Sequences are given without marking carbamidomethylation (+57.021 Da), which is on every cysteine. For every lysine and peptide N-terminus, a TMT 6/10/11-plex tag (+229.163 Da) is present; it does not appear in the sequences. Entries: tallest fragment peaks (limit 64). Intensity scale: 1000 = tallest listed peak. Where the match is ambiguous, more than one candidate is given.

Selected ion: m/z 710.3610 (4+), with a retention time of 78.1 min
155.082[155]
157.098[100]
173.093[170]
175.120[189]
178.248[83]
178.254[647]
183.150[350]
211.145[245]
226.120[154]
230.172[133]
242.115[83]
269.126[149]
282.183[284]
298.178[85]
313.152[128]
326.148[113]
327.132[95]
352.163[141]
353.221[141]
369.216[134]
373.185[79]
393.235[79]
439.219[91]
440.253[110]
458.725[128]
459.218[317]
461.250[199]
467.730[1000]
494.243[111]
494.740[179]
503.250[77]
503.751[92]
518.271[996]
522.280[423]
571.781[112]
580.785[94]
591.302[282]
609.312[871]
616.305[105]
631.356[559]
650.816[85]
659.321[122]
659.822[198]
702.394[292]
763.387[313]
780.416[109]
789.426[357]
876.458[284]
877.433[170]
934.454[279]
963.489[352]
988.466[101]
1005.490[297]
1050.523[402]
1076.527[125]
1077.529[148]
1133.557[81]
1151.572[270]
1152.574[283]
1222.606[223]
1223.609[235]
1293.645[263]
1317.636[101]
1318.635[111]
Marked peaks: 175.120 is y1 | 461.250 is y4 | 518.271 is y5 | 631.356 is y6 | 702.394 is y7 | 789.426 is y8 | 876.458 is y9 | 963.489 is y10 | 1050.523 is y11 | 1151.572 is y12 | 1222.606 is y13 | 1293.645 is y14 | 1223.609 is y27++ | 393.235 is b1 | 522.280 is b2 | 609.312 is b3 | 763.387 is b5 | 877.433 is b6 | 934.454 is b7 | 1005.490 is b8 | 1076.527 is b9 | 373.185 is y3-NH3 | 1133.557 is y12-H2O | 591.302 is b3-H2O | 988.466 is b8-NH3 | 1317.636 is b12-H2O | 155.082 is internal PG | 173.093 is internal AT | 183.150 is internal PI-CO | 211.145 is internal PI | 242.115 is internal SPG | 269.126 is internal PGN | 282.183 is internal PIA | 298.178 is internal SPI | 326.148 is internal PGNG | 353.221 is internal PIAA | 369.216 is internal ASPI | 230.172 is tag ion | 1077.529 is b9 iso1 | 1152.574 is y12 iso1 | 1318.635 is b12-H2O iso1
Peptide: YESPGNGAATASPIAATSSSSALGANTR
Estimated confidence: 0.50
Other possibilities: YESPGNGAATASPIAATSSSSAIGANTR, 0.50
Neutral mass: 2837.415 Da

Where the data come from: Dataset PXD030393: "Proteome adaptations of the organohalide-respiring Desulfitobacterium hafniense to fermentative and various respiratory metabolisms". The sample comes from Desulfitobacterium hafniense DCB-2. Digestion was done with trypsin. Data were collected with HCD fragmentation on Orbitrap Fusion Lumos.